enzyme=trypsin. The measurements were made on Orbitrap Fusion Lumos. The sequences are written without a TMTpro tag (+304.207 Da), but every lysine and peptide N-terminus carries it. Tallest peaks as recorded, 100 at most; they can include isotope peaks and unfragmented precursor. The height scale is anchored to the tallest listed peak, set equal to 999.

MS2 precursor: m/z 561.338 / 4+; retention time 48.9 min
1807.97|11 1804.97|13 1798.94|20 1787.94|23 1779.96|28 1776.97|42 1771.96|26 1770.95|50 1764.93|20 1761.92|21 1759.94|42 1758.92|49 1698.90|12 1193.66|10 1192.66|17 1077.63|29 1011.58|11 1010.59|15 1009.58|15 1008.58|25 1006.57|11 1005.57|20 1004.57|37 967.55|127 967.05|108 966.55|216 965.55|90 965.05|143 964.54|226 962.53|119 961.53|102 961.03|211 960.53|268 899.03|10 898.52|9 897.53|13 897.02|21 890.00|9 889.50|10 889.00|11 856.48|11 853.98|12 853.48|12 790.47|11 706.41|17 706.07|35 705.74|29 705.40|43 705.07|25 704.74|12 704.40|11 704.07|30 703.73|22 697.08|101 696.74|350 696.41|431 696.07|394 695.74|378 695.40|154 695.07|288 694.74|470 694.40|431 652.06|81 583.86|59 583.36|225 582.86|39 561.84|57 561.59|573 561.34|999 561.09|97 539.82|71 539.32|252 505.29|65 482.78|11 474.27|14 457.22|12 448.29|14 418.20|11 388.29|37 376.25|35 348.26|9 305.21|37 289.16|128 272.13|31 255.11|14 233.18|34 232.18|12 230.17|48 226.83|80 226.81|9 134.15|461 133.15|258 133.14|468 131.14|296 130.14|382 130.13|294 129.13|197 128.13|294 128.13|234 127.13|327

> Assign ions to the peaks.
y(2) (289.16), y(3) (418.20), y(5) (964.54), y(5) 2+ (482.78), y(6) (1077.63), y(6) 2+ (539.32), y(7) (1192.66), b(1) (376.25), b(2) (505.29), b(5) 2+ (583.36), b(9) 3+ (652.06), y(2)-NH3 (272.13), y(5)-NH3 2+ (474.27), a(1) (348.26), p 4+ (561.34), internal EIKD (790.47), intact tag (305.21), reporter (127.13), reporter (128.13), reporter (128.13), reporter (129.13), reporter (130.13), reporter (130.14), reporter (131.14), reporter (133.14), reporter (133.15), reporter (134.15), y(6) 2+ 13C (539.82), p 4+ 13C (561.59), p 4+ 13C2 (561.84), b(5) 2+ 13C (583.86), y(5) 13C (965.55), y(7) 13C (1193.66)

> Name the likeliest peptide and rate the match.
AEIKDLNKENR
Posterior probability: 0.99

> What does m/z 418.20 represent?
m/z 418.20 is labelled y(3), which refers to the last 3 residues (ENR), charge 1+.